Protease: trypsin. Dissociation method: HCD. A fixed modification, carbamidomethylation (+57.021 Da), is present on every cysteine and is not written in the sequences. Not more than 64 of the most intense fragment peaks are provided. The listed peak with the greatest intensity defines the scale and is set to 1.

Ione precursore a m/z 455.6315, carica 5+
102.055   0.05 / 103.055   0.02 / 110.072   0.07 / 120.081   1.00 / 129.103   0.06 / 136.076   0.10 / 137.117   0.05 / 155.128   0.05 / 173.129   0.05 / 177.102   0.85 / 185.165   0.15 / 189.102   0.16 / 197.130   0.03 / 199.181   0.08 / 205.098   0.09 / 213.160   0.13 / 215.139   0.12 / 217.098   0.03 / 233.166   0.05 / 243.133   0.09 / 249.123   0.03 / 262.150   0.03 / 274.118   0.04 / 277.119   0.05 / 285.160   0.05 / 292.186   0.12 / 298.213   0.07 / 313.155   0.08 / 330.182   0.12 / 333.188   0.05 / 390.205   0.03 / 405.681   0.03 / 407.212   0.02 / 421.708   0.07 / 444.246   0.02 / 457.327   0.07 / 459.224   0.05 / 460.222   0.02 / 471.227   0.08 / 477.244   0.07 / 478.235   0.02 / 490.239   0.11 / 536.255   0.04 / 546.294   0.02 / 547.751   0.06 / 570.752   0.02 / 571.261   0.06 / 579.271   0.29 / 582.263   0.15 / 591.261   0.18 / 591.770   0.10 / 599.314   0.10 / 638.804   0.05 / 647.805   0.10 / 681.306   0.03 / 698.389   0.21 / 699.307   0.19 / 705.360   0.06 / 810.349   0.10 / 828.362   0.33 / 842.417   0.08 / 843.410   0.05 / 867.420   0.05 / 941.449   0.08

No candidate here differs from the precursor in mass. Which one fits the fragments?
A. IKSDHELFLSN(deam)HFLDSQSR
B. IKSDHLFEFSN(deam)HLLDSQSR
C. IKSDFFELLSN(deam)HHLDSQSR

Option: C; peptide: IKSDFFELLSN(deam)HHLDSQSR. Matching b and y ions: 5 for A, 6 for B and 13 for C.

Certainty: 99%
Identified fragments: 120.081 immonium F, 591.261 y10^2, 582.263 y10-18^2, 490.239 y8^2, 647.805 y11^2, 842.417 y7, 421.708 y7^2, 477.244 y4, 110.072 immonium H, 705.360 y6, 547.751 y9^2, 459.224 y4-18, 867.420 b7, 638.804 y11-18^2, 102.055 immonium E, 262.150 y2, 390.205 y3, 444.246 b4, 460.222 y4-17, 478.235 b12^3